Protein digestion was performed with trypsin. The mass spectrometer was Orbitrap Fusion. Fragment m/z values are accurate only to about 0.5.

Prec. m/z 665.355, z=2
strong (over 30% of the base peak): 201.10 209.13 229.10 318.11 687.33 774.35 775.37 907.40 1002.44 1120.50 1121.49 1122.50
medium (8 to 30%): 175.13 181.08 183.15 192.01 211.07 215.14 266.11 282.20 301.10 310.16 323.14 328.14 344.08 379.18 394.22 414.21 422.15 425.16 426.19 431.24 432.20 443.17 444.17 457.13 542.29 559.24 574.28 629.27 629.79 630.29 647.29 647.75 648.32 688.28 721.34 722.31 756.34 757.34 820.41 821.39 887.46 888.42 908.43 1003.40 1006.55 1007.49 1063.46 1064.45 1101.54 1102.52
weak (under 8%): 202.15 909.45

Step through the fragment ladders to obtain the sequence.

Given a precursor m/z of 665.355 and a charge of 2+, the neutral mass equals 1328.695 Da.

y-ion series, C-terminus onward, starting at 19.018 (water plus a proton):
y? 318.11: +299.09 = a gap (could be L/I + W, in either order)
y? 431.24: +113.13 = L/I
y? 559.24: +128.00 = K/Q
y? 630.29: +71.05 = A
y? 687.33: +57.04 = G
y? 774.35: +87.02 = S
y? 887.46: +113.11 = L/I
y? 1002.44: +114.98 = D
y? 1101.54: +99.10 = V
The whole peptide (MH+) lies 228.16 above the last y ion, matching a gap (could be D + L/I, or E + V, or M + P, or N + N, in either order)

b series, read from the N-terminus, beginning at a proton (1.007):
b2 229.10: +228.09 = a gap (could be D + L/I, or E + V, or M + P, or N + N, in either order)
b3 328.14: +99.04 = V
b4 443.17: +115.03 = D

What the steps support is [228.09 Da]VDLSGA(K/Q)L[299.09 Da]; they leave the rest open. Any L could be I.

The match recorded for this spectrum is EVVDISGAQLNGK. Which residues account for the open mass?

The gap of 228.09 is EV, calculated 228.111.
The gap of 299.09 is NGK, calculated 299.159.
Its calculated mass is 1328.694 Da, and the precursor gives 1328.695.

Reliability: 99%
Peak annotations: a2 (201.10), b2-18 (211.07), b2 (229.10), y3-17 (301.10), b3-18 (310.16), y3 (318.11), b3 (328.14), y4-17 (414.21), b4-18 (425.16), b4-18 iso1 (426.19), y4 (431.24), y4 iso1 (432.20), b4 (443.17), y5-17 or y11-18^2 (542.29), y5 (559.24), y6 (630.29), y7 (687.33), y7 iso1 (688.28), y8-18 (756.34), y8-17 (757.34), y8 (774.35), y8 iso1 (775.37), y9 (887.46), y9 iso1 (888.42), y10 (1002.44), y10 iso1 (1003.40), y11 (1101.54), y11 iso1 (1102.52)